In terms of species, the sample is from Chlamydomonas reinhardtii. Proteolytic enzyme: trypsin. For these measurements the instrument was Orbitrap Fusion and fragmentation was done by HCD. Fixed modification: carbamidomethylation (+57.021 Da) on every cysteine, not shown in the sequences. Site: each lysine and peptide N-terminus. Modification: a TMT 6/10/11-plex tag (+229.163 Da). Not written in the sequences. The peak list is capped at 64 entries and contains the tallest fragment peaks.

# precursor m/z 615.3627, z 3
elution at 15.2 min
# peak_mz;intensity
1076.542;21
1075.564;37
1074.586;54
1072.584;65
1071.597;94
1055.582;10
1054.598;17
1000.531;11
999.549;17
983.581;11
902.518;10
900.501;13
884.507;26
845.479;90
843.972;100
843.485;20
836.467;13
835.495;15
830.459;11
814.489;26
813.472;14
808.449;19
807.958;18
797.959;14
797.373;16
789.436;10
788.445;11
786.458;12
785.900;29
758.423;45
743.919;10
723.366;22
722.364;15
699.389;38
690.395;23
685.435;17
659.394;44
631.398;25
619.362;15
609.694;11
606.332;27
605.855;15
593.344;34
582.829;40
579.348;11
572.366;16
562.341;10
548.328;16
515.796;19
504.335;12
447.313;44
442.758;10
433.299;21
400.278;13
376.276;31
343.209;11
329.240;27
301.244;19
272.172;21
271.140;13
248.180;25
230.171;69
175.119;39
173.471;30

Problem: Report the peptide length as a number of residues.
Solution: A total of 13 residues.

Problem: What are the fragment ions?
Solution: 376.276 is y1 | 447.313 is y2 | 562.341 is y3 | 659.394 is y4 | 515.796 is y7^2 | 758.423 is y12^2 | 329.240 is b1 | 572.366 is b4 | 814.489 is b6 | 593.344 is b9^2 | 699.389 is b11^2 | 301.244 is a1 | 609.694 is precursor-NH3^3 | 230.171 is cleaved tag

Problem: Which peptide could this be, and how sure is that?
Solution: VSGVIETNRPDAK
Reliability: 99%

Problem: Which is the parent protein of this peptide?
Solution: 26S proteasome regulatory subunit RPN7 (CHLRE_13g581450v5, A0A2K3D0E5), residues 345 to 357.

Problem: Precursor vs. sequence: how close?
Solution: The calculated m/z comes out at 615.3596, for an error of +5.1 ppm.

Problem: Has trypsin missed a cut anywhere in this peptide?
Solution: No.